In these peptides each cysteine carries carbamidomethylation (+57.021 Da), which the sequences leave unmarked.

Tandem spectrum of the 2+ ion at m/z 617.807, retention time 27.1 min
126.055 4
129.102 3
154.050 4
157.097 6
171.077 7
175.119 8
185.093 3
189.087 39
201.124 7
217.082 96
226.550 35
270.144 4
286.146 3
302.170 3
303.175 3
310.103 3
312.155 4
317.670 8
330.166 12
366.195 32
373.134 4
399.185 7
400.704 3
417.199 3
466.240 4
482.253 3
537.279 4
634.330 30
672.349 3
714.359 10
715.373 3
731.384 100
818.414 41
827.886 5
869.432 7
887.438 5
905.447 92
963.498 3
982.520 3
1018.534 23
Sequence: SEISSPPAYGAR
Match confidence: very strong
Mods: none
Chemical formula: C53H83N15O19
Share of listed intensity explained: 85%
Backbone bonds with an ion: 9 of 11
Residues whose order the peaks leave open: S1-E2, G10-A11
Interpreted peaks: 175.119 is y1; 303.175 is y3; 466.240 is y4; 537.279 is y5; 634.330 is y6; 317.670 is y6^2; 731.384 is y7; 366.195 is y7^2; 818.414 is y8; 905.447 is y9; 1018.534 is y10; 217.082 is b2; 330.166 is b3; 417.199 is b4; 714.359 is y7-NH3; 400.704 is y8-H2O^2; 887.438 is y9-H2O; 312.155 is b3-H2O; 399.185 is b4-H2O; 189.087 is a2; 302.170 is a3; 157.097 is int. SP-CO; 185.093 is int. SP; 201.124 is int. IS

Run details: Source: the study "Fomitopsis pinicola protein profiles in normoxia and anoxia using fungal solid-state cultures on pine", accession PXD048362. Organism: Fomitopsis pinicola. The protease used was trypsin. Measured on Orbitrap Exploris 480.